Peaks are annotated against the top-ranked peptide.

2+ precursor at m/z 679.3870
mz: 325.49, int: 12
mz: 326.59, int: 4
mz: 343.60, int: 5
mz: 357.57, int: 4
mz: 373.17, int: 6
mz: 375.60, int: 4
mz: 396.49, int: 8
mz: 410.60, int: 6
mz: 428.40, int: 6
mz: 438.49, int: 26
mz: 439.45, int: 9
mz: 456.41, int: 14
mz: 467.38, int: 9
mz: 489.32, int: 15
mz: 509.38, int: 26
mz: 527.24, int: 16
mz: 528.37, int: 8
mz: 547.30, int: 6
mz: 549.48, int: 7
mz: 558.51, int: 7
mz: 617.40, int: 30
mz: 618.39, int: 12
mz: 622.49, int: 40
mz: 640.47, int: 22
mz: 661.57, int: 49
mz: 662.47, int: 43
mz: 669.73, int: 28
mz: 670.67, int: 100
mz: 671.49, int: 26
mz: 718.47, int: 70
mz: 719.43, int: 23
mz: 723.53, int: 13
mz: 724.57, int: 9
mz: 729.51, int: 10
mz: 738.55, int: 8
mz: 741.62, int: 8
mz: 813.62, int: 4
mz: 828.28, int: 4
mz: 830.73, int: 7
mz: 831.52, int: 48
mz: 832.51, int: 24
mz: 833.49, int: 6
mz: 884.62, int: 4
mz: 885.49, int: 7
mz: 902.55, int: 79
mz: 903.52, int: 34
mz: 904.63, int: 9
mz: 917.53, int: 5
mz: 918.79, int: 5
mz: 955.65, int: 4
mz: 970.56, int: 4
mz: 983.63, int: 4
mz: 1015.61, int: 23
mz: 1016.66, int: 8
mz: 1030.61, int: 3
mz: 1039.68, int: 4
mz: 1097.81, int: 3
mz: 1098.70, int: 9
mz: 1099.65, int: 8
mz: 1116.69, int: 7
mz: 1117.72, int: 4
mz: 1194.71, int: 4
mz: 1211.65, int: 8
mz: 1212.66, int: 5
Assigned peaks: a5+ 428.40, b5+ 456.41, y4+ 489.32, b6-H2O+ 509.38, b6+ 527.24, b6+ isotope 528.37, y5+ 617.40, y5+ isotope 618.39, b7-H2O+ 622.49, b7+ 640.47, p-H2O++ 670.67, y6+ 718.47, y6+ isotope 719.43, b8-H2O+ 723.53, b8+ 741.62, y7-H2O+ 813.62, y7+ 831.52, y7+ isotope 832.51, y8-H2O+ 884.62, y8-NH3+ 885.49, y8+ 902.55, y8+ isotope 903.52, a10+ 955.65, b10+ 983.63, y9+ 1015.61, y9+ isotope 1016.66, b11+ or y10-H2O+ 1098.70, y10+ 1116.69, y10+ isotope 1117.72, b12-NH3+ 1194.71, b12+ 1211.65, b12+ isotope 1212.66
Best candidate: LGATIALTQNDIK 99%
Modified residues: none
Precursor mass error: -1.3 ppm
Explained intensity: 66%
Bond coverage: 9 of 12
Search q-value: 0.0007
Taxon: Synechocystis sp.
Precursor neutral mass: 1356.759 Da
Order not fixed by the main ion series: L1-A3, D11-I12

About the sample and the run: Organism: Synechocystis sp. PCC 6803. The study characterises SliP4, a 37-amino-acid high-light-induced protein of Synechocystis sp. PCC 6803, and its association with photosystem I, photosystem II and NDH1 complexes. FLAG-tagged SliP4 and associated proteins were purified from wild-type, PSI-less and PSII-less backgrounds, separated by native and SDS gels, and gel bands or spots were identified by mass spectrometry. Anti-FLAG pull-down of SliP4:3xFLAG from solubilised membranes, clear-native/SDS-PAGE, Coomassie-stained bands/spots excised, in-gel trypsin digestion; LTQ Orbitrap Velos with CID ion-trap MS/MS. The proteins had been digested by trypsin. Mass spectrometer used: LTQ Orbitrap Velos. The fragment scans are low resolution (about ±0.5 m/z).